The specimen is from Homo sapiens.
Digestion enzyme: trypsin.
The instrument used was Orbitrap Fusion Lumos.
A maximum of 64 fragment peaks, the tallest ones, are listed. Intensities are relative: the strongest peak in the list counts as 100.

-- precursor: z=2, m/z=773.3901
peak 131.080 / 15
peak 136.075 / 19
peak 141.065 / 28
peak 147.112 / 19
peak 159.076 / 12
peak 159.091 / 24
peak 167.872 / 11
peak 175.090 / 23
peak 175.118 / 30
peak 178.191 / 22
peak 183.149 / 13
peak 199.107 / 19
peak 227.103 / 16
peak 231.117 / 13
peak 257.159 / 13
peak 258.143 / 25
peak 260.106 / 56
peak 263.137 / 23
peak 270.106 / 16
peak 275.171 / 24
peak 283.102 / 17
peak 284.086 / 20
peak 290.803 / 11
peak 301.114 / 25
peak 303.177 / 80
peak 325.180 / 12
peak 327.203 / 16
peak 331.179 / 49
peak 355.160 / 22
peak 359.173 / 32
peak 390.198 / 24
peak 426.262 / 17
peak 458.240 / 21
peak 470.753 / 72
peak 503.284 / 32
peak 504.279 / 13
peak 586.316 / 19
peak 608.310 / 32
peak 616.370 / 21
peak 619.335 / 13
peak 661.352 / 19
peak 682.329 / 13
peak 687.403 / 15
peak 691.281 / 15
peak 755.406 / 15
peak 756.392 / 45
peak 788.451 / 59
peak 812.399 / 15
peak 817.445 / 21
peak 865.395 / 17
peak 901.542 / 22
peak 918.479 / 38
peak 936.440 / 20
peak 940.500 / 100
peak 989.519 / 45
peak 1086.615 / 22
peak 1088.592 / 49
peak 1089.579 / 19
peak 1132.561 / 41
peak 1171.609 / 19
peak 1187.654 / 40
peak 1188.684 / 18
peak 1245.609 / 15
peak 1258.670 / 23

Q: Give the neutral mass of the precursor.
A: 1544.766 Da. Working: subtract the proton mass 1.00728 from the m/z, then multiply by 2.

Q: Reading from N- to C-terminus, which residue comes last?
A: Lysine (K)

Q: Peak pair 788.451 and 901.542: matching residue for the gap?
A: Peak-to-peak difference 113.091; matches leucine or isoleucine (L/I), residue mass 113.084.

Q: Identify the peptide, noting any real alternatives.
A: GTEGDGQITAILDQK (0.99)

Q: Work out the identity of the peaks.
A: y7 at 788.451, y4 at 503.284, b2-H2O at 141.065, y2-NH3 at 258.143, int(DGQ) at 301.114, y3 at 390.198, y2 at 275.171, y12 at 1258.670, y8 at 901.542, y10 at 1086.615, y5 at 616.370, y1 at 147.112, b3-H2O at 270.106, y6 at 687.403, a2 at 131.080, y2-H2O at 257.159, b2 at 159.076
Another precursor seems to contribute: AMGVVVATGVNTEIGK (2+, m/z 773.42): b3 at 260.106, b4 at 359.173, b5 at 458.240, y6 at 661.352, y8 at 817.445, y10 at 989.519, y11 at 1088.592, y12 at 1187.654